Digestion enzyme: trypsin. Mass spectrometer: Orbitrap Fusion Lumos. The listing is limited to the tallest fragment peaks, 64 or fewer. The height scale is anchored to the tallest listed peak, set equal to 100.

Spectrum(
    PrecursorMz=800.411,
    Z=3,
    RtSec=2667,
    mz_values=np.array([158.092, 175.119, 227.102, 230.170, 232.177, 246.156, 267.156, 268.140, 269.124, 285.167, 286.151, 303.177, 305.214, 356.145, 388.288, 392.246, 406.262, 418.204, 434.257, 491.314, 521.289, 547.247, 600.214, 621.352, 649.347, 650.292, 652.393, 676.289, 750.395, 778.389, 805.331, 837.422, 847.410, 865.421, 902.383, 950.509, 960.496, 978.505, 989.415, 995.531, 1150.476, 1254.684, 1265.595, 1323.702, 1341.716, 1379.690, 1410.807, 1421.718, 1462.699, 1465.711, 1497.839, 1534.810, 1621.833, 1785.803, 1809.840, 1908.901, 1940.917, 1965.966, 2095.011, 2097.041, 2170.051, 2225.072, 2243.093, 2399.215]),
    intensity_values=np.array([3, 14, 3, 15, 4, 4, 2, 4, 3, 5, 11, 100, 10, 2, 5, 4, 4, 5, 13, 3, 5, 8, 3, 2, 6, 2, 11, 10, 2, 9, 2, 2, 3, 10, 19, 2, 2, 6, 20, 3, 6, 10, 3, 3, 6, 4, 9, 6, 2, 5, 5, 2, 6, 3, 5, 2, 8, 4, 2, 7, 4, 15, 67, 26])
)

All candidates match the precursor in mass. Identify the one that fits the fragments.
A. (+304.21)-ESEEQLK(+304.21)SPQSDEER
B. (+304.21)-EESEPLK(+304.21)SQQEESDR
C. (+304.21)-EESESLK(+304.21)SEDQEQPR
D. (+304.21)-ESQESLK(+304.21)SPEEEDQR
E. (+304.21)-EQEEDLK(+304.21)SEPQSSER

Candidate D: (+304.21)-ESQESLK(+304.21)SPEEEDQR. Matches among the b and y ions: 6 for A, 4 for B, 4 for C, 21 for D and 4 for E.

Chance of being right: 99%
Marked peaks: 158.09 y1-NH3; 175.12 y1; 227.10 int(PE); 285.17 y2-H2O; 286.15 y2-NH3; 303.18 y2; 305.21 cleaved tag; 356.15 int(PEE); 406.26 a1; 418.20 y3; 434.26 b1; 521.29 b2; 547.25 y4; 600.21 int(PEEED); 621.35 a3; 649.35 b3; 676.29 y5; 750.40 a4; 778.39 b4; 805.33 y6; 837.42 a5; 847.41 b5-H2O; 865.42 b5; 902.38 y7; 950.51 a6; 960.50 b6-H2O; 978.51 b6; 989.42 y8; 1410.81 b7; 1421.72 y9; 1497.84 b8; 1534.81 y10; 1621.83 y11; 1965.97 y14; 2097.04 b13; 2399.22 prec